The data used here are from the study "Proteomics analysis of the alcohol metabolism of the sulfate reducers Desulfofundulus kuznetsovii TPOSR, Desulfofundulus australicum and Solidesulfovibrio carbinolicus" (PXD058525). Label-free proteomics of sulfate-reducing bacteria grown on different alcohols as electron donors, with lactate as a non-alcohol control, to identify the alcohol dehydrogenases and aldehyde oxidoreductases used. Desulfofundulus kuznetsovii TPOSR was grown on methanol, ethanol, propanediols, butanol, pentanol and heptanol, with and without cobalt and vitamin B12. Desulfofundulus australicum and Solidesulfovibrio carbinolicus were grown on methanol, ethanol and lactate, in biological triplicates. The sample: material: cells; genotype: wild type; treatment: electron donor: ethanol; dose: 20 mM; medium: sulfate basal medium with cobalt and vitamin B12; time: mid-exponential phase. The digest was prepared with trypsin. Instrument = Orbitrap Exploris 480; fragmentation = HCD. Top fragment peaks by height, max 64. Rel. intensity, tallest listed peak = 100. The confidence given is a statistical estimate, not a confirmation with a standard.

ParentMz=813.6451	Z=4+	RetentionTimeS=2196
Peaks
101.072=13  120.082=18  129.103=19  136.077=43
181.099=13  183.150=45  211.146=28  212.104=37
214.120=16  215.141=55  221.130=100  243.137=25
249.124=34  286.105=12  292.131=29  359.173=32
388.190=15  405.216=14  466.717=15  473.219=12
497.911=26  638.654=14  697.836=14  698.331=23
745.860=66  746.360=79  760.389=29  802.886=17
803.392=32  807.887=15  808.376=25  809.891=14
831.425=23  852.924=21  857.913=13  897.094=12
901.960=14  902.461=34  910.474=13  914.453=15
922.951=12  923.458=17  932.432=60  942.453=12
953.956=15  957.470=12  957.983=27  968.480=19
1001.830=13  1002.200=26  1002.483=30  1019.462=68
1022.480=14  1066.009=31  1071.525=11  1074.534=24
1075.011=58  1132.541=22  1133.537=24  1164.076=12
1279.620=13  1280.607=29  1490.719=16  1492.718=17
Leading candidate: TFTTLETMANAHDARDWFLAQAGDEAAVAK
Assignment confidence: 0.60
Not ruled out: none
Measured neutral mass: 3250.551 Da
Peak identities: a2 221.13, b2 249.12, y8 760.39, y9 831.43, y1-H2O 129.10, Imm-F 120.08, Imm-Q 101.07, y28^3 1001.83, y22^2 1164.08, y10-NH3 942.45, y20^2 1071.53